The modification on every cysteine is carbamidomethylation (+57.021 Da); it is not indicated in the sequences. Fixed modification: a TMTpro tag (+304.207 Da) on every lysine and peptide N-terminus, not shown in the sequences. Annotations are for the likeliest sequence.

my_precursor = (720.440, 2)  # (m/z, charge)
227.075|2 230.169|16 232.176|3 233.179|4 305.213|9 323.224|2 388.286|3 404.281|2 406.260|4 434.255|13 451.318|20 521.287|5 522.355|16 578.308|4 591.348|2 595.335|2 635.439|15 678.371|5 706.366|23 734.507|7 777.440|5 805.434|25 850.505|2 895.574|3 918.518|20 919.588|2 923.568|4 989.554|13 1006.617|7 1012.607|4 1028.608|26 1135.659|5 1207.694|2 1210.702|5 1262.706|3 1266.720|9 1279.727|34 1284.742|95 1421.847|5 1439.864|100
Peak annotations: 305.213 [intact tag], 406.260 [a1], 434.255 [b1], 451.318 [y1], 521.287 [b2], 522.355 [y2], 578.308 [b3], 635.439 [y3], 678.371 [a4], 706.366 [b4], 734.507 [y4], 777.440 [a5], 805.434 [b5], 918.518 [b6], 919.588 [y6], 989.554 [b7], 1006.617 [y7], 1439.864 [p]
Peptide call: ESGQVLAK
Posterior probability: 99%
Modifications: only the fixed ones
Formula: C51[13C]14H112N12[15N]4O19
Theoretical neutral mass: 1438.8641 Da
Explained intensity: 56%
Bond coverage: 7 of 7
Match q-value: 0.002
Protein: Protein-glutamine gamma-glutamyltransferase K (Tgm1, P23606)
Position in protein: 683-690
Species: Rattus norvegicus
Order not shown by the fragments: none

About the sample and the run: Organism(s): Rattus norvegicus. Peptides were produced with trypsin as the protease. The data come from Orbitrap Exploris 480. Where isotope peaks gave a fragment's charge, it was converted to its singly charged m/z.